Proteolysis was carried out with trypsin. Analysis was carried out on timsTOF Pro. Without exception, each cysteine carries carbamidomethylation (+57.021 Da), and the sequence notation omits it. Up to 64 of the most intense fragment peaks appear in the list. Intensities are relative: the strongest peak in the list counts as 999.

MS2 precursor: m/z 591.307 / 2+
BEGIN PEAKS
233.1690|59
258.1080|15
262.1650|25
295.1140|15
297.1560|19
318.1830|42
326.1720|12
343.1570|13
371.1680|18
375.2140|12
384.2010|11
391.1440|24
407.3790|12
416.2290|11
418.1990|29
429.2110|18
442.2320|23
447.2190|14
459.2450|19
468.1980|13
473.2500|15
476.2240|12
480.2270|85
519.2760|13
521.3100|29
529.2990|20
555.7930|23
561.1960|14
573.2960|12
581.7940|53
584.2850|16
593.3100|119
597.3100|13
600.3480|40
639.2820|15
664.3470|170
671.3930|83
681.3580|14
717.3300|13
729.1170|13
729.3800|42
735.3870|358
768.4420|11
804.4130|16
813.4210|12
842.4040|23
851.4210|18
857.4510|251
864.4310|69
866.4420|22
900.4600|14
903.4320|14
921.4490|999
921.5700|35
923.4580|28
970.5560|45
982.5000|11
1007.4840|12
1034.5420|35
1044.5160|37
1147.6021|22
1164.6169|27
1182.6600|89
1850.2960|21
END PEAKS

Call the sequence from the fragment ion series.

With a charge of 2+, the precursor at m/z 591.307 amounts to 1180.599 Da as a neutral molecule.

y ladder (C-terminus first), start = water + proton (19.018):
y? 480.2270: +461.2092 = a gap, not read here
y? 593.3100: +113.0830 = L/I
y? 664.3470: +71.0370 = A
y? 735.3870: +71.0400 = A
y? 864.4310: +129.0440 = E
y? 921.4490: +57.0180 = G
y? 1034.5420: +113.0930 = L/I
The gap from the last y ion to the whole peptide (MH+) is 147.06, which corresponds to F

Take a proton (1.007) as the start and read the b series from the N-terminus:
b? 318.1830: +317.1757 = a gap, not read here
b? 447.2190: +129.0360 = E
b? 1007.4840: +560.2650 = a gap, not read here
MH+ less water exceeds the last b ion by 156.11, corresponding to R

Across the two ladders, b 1007.4840 to the complement of y 480.2270: 305.10 = a gap, not read here

What the steps support is FLGEAAL{305.10}R; they leave the rest open. Mass does not tell L from I, so L stands for either.

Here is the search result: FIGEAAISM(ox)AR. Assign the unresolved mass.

- SM(ox)A: calculated 305.105, observed 305.10
The whole peptide comes to 1180.591 Da, against 1180.599 measured.

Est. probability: 99%
Peak annotations: 233.1690 is a2+ | 258.1080 is int(GEA) | 297.1560 is y5++ | 318.1830 is b3+ | 416.2290 is y4-CH4SO+ | 429.2110 is b4-H2O+ | 447.2190 is b4+ | 480.2270 is y4+ | 593.3100 is y5+ | 600.3480 is y6-CH4SO+ | 664.3470 is y6+ | 735.3870 is y7+ | 857.4510 is y9-CH4SO+ | 864.4310 is y8+ | 903.4320 is y9-H2O+ | 921.4490 is y9+ | 1007.4840 is b10+ | 1034.5420 is y10+